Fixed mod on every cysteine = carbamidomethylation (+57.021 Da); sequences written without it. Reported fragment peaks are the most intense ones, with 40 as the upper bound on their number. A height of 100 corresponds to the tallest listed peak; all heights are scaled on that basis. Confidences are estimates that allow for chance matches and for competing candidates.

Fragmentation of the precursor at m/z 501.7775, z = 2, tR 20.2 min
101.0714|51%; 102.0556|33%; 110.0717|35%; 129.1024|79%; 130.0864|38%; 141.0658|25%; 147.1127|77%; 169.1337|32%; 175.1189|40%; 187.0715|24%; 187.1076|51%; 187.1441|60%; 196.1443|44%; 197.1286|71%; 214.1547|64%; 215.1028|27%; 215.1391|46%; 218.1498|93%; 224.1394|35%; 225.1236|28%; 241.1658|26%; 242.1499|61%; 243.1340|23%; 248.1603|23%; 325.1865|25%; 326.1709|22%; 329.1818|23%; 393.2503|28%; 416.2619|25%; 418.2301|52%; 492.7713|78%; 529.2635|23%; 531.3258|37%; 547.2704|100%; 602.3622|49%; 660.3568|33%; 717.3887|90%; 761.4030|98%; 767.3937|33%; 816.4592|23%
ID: QLTIEAEAK
Reliability: almost certain, 99%
Molecular formula: C43H75N11O16
Calculated monoisotopic mass: 1001.5393 Da
Precursor mass error: +1.1 ppm
Backbone bonds with an ion: 6 of 8
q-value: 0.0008
From protein: Isoform 3 of Dystonin (DST, Q03001-3)
Taxon: Homo sapiens
Neutral mass: 1001.540 Da
Residues the ladder does not order: Q1-L2, A6-E7
Assignments: 101.07 (a1); 102.06 (imm E); 129.10 (y1-H2O); 130.09 (y1-NH3); 147.11 (y1); 187.14 (internal LT-CO); 197.13 (internal LT-H2O); 214.15 (a2); 215.14 (internal LT); 218.15 (y2); 224.14 (b2-H2O); 225.12 (b2-NH3); 242.15 (b2); 243.13 (internal IE); 325.19 (b3-H2O); 326.17 (b3-NH3); 329.18 (y3-H2O); 418.23 (y4); 492.77 (precursor-H2O 2+); 529.26 (y5-H2O); 547.27 (y5); 660.36 (y6); 761.40 (y7); 767.39 (b7-H2O)

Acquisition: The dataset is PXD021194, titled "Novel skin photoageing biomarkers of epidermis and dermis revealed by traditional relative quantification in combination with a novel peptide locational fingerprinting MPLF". The sample was taken from Homo sapiens. Peptides were produced with trypsin as the protease. Fragmentation: HCD; instrument: Q Exactive.